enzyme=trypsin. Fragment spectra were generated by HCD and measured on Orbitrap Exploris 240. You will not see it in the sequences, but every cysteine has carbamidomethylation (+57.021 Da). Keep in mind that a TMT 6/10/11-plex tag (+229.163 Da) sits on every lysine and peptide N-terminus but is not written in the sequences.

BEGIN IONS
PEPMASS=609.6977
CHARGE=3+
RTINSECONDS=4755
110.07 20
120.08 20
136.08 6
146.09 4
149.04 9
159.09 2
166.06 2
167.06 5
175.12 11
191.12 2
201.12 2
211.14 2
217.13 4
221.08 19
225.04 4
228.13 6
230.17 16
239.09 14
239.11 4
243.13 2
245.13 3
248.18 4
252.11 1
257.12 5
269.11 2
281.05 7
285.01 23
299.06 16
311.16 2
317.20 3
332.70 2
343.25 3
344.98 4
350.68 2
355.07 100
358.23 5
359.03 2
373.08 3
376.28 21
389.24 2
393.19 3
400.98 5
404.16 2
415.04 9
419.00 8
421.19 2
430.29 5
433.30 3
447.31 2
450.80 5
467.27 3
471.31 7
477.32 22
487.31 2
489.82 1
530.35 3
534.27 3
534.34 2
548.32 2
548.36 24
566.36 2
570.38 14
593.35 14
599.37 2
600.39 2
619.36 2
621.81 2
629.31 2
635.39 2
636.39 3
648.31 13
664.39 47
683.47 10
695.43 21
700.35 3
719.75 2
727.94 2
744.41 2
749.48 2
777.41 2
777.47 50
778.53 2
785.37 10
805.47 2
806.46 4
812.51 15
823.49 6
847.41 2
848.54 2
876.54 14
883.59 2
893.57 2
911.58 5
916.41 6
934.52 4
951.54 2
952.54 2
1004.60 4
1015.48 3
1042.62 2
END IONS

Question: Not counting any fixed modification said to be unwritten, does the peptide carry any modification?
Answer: Modifications to report: none.

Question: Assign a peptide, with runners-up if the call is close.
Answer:
1. SLYALVQQFATK (99%)

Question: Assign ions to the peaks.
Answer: 376.28 y1+, 477.32 y2+, 548.36 y3+, 695.43 y4+, 823.49 y5+, 951.54 y6+, 317.20 b1+, 430.29 b2+, 593.35 b3+, 664.39 b4+, 777.47 b5+, 876.54 b6+, 1004.60 b7+, 530.35 y3-H2O+, 805.47 y5-H2O+, 806.46 y5-NH3+, 934.52 y6-NH3+, 467.27 y6-H2O++, 636.39 a4+, 749.48 a5+, 848.54 a6+, 120.08 immonium F, 136.08 immonium Y, 230.17 whole tag, 952.54 y6+ isotope